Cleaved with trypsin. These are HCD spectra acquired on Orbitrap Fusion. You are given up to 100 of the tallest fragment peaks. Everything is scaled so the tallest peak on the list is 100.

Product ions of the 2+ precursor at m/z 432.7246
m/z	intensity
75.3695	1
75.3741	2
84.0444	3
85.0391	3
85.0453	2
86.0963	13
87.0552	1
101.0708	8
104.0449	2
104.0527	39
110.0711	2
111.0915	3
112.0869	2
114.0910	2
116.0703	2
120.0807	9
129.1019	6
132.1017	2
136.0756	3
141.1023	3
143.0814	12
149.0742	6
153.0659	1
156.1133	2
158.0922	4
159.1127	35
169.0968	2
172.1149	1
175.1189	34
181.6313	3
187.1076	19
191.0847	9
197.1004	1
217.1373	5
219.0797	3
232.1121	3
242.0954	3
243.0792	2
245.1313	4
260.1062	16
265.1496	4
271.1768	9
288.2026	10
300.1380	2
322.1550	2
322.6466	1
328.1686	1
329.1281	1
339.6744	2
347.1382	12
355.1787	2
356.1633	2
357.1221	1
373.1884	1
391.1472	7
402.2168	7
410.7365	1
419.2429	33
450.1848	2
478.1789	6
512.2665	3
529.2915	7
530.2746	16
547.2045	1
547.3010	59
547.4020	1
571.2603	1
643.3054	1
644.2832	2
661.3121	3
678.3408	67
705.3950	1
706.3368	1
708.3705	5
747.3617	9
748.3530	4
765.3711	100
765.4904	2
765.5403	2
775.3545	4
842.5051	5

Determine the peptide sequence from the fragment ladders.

Precursor (2+) at m/z 432.7246: neutral mass 863.435 Da.

y series from the C-terminal end, starting value H2O + H+ (19.018):
y1 175.1189: +156.1011 = R
y2 288.2026: +113.0837 = L/I
y3 419.2429: +131.0403 = M
y4 547.3010: +128.0581 = Q
y5 678.3408: +131.0398 = M
y6 765.3711: +87.0303 = S
Last y ion to MH+: 99.07 = V

So the match is VSMQMIR, and its mass works out to 863.436 Da. Caveat: nothing in these steps tells L from I.

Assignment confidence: 99%
Ions assigned: imm Q-NH3 (84.0444) | imm L/I (86.0963) | imm Q (101.0708) | imm M (104.0527) | imm R-NH3 (112.0869) | y1-NH3 (158.0922) | a2 (159.1127) | b2-H2O (169.0968) | y1 (175.1189) | b2 (187.1076) | SM-CO internal (191.0847) | MI-CO internal (217.1373) | SM internal (219.0797) | MQ-CO internal (232.1121) | MI internal (245.1313) | MQ internal (260.1062) | y2-NH3 (271.1768) | y2 (288.2026) | b3-H2O (300.1380) | SMQ-H2O internal (329.1281) | y5^2 (339.6744) | SMQ internal (347.1382) | QMI internal (373.1884) | MQM internal (391.1472) | y3-NH3 (402.2168) | y3 (419.2429) | SMQM internal (478.1789) | y4-H2O (529.2915) | y4-NH3 (530.2746) | y4 (547.3010) | y5-NH3 (661.3121) | y5 (678.3408) | y6-H2O (747.3617) | y6-NH3 (748.3530) | y6 (765.3711)